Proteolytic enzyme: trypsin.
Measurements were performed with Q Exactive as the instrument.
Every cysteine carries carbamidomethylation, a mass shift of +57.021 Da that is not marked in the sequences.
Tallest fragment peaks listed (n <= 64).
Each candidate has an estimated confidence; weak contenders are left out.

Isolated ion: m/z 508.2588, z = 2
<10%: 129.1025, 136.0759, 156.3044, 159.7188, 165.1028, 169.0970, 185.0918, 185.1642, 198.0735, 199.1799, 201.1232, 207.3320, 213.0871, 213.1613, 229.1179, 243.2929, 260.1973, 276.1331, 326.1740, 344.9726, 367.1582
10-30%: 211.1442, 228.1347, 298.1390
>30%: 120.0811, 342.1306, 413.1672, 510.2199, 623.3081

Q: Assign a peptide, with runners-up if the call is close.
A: DPEAPIFQV [strong]

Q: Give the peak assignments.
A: 120.0811 is imm. F | 169.0970 is internal-AP | 185.0918 is a2 | 211.1442 is internal-PI | 213.0871 is b2 | 228.1347 is y2-H2O | 229.1179 is y2-NH3 | 276.1331 is internal-FQ | 298.1390 is internal-PEA | 342.1306 is b3 | 413.1672 is b4 | 510.2199 is b5 | 623.3081 is b6